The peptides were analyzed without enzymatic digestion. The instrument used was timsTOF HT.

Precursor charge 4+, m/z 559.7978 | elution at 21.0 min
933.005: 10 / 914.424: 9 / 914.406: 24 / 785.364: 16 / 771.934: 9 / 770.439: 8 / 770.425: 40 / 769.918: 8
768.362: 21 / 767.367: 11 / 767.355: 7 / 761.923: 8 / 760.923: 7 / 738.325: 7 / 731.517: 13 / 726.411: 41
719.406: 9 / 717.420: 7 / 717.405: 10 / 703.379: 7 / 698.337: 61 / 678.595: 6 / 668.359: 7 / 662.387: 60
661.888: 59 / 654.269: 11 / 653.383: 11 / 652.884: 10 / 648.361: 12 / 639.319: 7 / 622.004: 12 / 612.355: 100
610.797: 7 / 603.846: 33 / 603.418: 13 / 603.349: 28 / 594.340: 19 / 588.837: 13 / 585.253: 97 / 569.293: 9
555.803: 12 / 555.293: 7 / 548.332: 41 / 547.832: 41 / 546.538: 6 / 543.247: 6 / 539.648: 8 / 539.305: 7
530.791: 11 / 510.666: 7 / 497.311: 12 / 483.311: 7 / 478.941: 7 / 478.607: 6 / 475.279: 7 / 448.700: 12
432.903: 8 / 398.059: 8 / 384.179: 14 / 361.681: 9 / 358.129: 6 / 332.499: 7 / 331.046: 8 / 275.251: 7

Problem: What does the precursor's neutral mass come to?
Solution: In daltons, 2235.162, from (m/z − 1.00728) × 4.

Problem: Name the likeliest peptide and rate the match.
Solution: [Acetyl]-SDKPDLSEVETFDKSKLKK, probability 99%

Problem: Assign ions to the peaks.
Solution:
384.179: b7-H2O++
448.700: b8-H2O++
497.311: y8++
547.832: y9++
548.332: y9++ 13C
555.293: precursor-H2O++++
585.253: b5
603.349: y10-H2O++
603.418: y5
603.846: y10-NH3++
612.355: y10++
622.004: y16+++
652.884: y11-H2O++
653.383: y11-NH3++
661.888: y11++
662.387: y11++ 13C
698.337: b6
717.405: y12-H2O++
726.411: y12++
731.517: y6
760.923: y13-H2O++
767.355: b7-H2O
769.918: y13++
785.364: b7
914.406: b8

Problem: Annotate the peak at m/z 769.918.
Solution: m/z 769.918 = y13++; the last 13 residues (SEVETFDKSKLKK), charge 2+.

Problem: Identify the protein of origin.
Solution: Thymosin beta 15b like (Tmsb15l, Q8C0W0), residues 2 to 20; it is shared, with other genes numbering 1.

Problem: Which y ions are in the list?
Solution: y5, y6, y8, y9, y10, y11, y12, y13 and y16.